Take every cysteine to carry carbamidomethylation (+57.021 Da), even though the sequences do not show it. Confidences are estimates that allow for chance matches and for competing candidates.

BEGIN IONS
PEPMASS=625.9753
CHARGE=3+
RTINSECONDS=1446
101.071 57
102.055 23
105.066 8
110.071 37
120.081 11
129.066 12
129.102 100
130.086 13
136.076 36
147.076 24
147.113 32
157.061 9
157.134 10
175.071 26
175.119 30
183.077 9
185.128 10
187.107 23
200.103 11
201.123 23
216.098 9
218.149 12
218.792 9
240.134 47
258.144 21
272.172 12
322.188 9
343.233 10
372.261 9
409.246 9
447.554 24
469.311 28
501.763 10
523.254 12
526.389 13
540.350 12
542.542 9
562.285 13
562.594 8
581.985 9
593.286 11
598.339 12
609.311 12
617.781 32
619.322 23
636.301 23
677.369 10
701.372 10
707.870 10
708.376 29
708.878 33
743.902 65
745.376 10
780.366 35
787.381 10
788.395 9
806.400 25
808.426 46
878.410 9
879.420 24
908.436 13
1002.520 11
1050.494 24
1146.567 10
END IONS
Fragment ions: y1-H2O at 129.102, imm. Q at 101.071, y1 at 147.113, b2 at 175.071, y7 at 806.400, a2 at 147.076, imm. E at 102.055, y1-NH3 at 130.086, y12(2+) at 609.311, y9 at 1002.520, y9(2+) at 501.763, y11 at 1146.567, y6 at 677.369, y14(2+) at 701.372, y7-H2O at 788.395, b2-H2O at 157.061
Best candidate: SSQGDALASGPVETGPM(+15.99)KK (0.90)
Bonds covered: 8 of 18 | Order not shown by the fragments: Q3-D5, A6-L7, S9-G10, P11-V12, T14-K18

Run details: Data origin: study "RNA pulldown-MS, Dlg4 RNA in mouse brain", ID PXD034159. The origin of the sample is Mus musculus. Sample conditions: material: brain lysate; extract: RNA pulldown eluate (biotin elution). The protease here was trypsin. Instrument: Q Exactive HF.